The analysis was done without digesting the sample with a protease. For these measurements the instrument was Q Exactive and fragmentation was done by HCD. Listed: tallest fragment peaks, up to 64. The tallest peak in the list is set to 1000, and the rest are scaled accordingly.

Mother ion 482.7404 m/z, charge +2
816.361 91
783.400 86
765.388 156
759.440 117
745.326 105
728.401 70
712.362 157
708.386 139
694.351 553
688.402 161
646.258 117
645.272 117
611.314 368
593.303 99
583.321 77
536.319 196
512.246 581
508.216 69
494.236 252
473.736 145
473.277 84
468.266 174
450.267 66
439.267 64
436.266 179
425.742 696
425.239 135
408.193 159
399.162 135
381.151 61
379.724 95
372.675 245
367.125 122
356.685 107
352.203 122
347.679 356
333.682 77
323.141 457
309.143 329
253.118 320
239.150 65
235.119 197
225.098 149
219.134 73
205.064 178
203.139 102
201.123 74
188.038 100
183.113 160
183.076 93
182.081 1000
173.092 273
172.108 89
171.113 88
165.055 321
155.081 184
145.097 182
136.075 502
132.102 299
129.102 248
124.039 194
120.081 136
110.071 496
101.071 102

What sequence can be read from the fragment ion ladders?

The neutral mass of the precursor (m/z 482.7404, 2+) is 963.466 Da.

b series from the N-terminal end, starting value H+ (1.007):
b2 225.098: +224.091 = tentatively H + S, order unknown
b4 399.162: +174.064 = tentatively A + C, or S + S, order unknown
b5 512.246: +113.084 = L/I
b6 611.314: +99.068 = V
b7 712.362: +101.048 = T
b8 783.400: +71.038 = A
End of the b ladder to MH+ - H2O: 163.06 = Y

Reading, N- to C-terminus: <gap 224.091><gap 174.064>LVTAY (unresolved stretches are given as masses). L = Leu or Ile.

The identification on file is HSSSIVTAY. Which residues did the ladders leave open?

HS weighs 224.091, for the gap of 224.091.
SS weighs 174.064, for the gap of 174.064.
Whole peptide: calculated 963.466 Da, measured 963.466.

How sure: 99%
Fragment matches: 182.081 = y1, 253.118 = y2, 225.098 = b2, 399.162 = b4, 512.246 = b5, 611.314 = b6, 712.362 = b7, 356.685 = b7²⁺, 783.400 = b8, 381.151 = b4-H2O, 494.236 = b5-H2O, 593.303 = b6-H2O, 694.351 = b7-H2O, 347.679 = b7-H2O²⁺, 765.388 = b8-H2O, 583.321 = a6, 473.736 = precursor-H2O²⁺, 145.097 = internal TA-CO, 155.081 = internal TA-H2O, 173.092 = internal TA, 183.113 = internal SI-H2O, 201.123 = internal SI, 110.071 = H immonium, 136.075 = Y immonium